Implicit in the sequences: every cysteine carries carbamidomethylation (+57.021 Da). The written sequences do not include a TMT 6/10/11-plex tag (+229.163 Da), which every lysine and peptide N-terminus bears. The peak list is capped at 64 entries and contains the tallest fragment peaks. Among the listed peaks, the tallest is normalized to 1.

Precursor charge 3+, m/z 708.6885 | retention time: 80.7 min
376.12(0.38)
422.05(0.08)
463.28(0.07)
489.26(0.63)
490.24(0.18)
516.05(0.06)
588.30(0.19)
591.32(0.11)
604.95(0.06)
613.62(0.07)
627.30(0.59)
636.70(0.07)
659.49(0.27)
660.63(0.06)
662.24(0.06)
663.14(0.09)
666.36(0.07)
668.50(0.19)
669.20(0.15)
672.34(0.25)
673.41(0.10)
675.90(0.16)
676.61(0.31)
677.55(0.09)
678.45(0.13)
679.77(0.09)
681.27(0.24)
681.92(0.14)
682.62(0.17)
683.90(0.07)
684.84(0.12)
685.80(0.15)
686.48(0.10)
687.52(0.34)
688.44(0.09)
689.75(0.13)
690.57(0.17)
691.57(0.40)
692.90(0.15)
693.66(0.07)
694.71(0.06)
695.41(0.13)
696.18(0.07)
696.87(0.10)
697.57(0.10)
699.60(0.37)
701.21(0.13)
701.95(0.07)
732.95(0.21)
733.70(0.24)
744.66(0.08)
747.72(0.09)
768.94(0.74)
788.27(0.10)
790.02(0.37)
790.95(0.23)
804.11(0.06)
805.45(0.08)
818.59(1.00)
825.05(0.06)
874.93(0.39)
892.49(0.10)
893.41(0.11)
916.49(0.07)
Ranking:
1. EHEECM(+15.99)FQEAVIK - 99%
Modifications: oxidation on M6
Molecular formula: C86[13C]8H148N20[15N]2O29S2
Theoretical neutral mass: 2123.0433 Da
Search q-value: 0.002
Source protein: Protein EFR3 homolog B (Efr3b, Q6ZQ18)
Order not shown by the fragments: E1-E4, C5-F7
Explained peaks: 376.12 [y1], 489.26 [y2], 490.24 [y2 iso1], 588.30 [y3], 604.95 [b7^2], 659.49 [y4], 660.63 [y4 iso1], 685.80 [y9^2], 768.94 [b10^2], 788.27 [y5], 818.59 [b11^2], 874.93 [b12^2], 916.49 [y6]

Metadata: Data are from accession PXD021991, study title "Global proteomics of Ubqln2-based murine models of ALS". The study's record names Homo sapiens and Mus musculus. Enzymatic digestion was performed using trypsin. MS2 fragmentation method: CID. Fragments were measured at unit resolution, so match them within 0.5 m/z.